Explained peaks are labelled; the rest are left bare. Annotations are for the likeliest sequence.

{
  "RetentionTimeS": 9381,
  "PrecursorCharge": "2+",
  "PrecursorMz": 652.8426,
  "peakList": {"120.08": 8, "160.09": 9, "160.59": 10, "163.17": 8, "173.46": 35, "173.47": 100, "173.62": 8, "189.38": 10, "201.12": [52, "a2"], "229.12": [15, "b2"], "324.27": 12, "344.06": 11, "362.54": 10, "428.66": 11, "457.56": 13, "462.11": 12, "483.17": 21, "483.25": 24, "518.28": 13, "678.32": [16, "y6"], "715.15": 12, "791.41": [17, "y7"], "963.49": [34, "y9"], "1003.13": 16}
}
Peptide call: DILTAIAADLC[+58.0055]K
Match confidence: strong
Share of listed intensity explained: 28%
Backbone bonds with an ion: 4 of 11
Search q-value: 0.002
Protein match: Aldehyde dehydrogenase family 3 member A2 (ALDH3A2, P51648)
Location: 40-51
Protein's organism: Homo sapiens
Order not shown by the fragments: D1-I2, T4-A5, A7-K12

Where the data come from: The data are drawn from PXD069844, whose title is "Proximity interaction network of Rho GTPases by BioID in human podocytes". The origin of the sample is Homo sapiens. Sample conditions: material: immortalized podocytes, streptavidin pulldown; treatment: BioID bait Cdc42; genotype: wild type. The proteins underwent trypsin digestion. Recorded on Orbitrap Fusion.